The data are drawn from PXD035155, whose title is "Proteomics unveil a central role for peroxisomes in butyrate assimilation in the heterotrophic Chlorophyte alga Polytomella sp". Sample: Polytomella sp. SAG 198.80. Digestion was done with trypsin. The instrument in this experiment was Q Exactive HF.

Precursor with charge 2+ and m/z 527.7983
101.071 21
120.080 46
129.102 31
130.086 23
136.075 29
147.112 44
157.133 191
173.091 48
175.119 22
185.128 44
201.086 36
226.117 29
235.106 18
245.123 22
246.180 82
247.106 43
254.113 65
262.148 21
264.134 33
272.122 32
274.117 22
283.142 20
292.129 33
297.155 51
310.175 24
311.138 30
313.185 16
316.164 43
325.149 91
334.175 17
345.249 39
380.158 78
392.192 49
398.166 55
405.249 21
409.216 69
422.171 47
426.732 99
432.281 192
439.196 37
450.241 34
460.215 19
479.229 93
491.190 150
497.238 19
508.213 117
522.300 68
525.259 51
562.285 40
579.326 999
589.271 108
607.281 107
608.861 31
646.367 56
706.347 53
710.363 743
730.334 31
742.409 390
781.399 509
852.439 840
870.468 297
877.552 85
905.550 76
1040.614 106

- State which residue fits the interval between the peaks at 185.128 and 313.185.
  The gap equals 128.057 and corresponds to glutamine (Q), which has a residue mass of 128.059.

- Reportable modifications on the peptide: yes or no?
  Modifications to report: none.

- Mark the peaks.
  m/z 147.112: y1
m/z 246.180: y2
m/z 345.249: y3
m/z 432.281: y4
m/z 742.409: y6
m/z 870.468: y7
m/z 185.128: b2
m/z 313.185: b3
m/z 129.102: y1-18
m/z 130.086: y1-17
m/z 426.732: y7-18^2
m/z 157.133: a2
m/z 316.164: internal-FSV-18
m/z 334.175: internal-FSV
m/z 439.196: internal-QYF
m/z 497.238: internal-YFSV
m/z 101.071: imm(Q)
m/z 120.080: imm(F)
m/z 136.075: imm(Y)

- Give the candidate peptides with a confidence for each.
  AIQYFSVVK (99%)